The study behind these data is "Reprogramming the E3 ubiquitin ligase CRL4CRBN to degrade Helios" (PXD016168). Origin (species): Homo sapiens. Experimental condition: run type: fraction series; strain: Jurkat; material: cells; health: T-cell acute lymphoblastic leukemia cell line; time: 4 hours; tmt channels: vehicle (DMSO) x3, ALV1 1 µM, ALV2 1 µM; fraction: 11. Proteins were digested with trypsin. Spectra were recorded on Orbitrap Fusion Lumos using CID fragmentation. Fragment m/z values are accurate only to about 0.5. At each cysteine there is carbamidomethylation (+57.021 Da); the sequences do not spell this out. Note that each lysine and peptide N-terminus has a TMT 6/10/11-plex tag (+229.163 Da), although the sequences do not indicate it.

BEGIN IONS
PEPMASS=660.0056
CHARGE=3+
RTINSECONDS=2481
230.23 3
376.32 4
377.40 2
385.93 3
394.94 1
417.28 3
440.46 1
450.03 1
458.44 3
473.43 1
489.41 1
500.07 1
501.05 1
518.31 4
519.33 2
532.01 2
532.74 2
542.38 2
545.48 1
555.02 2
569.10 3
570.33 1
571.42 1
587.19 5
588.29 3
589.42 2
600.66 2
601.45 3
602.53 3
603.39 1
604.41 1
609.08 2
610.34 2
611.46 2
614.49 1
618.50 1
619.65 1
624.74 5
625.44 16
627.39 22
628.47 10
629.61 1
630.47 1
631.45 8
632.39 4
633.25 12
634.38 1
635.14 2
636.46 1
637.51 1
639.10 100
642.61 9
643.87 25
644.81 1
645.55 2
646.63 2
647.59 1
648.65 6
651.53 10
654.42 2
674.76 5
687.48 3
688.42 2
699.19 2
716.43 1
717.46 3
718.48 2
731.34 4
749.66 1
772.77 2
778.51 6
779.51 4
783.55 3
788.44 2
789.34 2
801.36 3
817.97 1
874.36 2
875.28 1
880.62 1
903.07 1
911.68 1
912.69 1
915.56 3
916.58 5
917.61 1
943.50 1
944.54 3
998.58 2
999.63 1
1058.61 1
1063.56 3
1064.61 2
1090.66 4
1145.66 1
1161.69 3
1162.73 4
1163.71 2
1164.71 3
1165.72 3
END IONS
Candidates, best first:
#1 DAATVTQM[+15.9949]HFLTGQGR - probable
Mods: oxidation on M8
Calculated mass: 1976.9941 Da
Explained intensity: 11%
Cleavages seen: 7 of 15
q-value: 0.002
Source protein: Lethal(2) giant larvae protein homolog 1 (LLGL1, Q15334)
Taxon: Homo sapiens
Observed mass: 1976.995 Da
Peak identities:
417.28 → y4
518.31 → y5
519.33 → y5 isotope
532.01 → y9^2+
631.45 → y6
632.39 → y6 isotope
687.48 → b5
778.51 → y7
915.56 → y8
916.58 → b7
917.61 → b7 isotope
1063.56 → b8
1064.61 → b8 isotope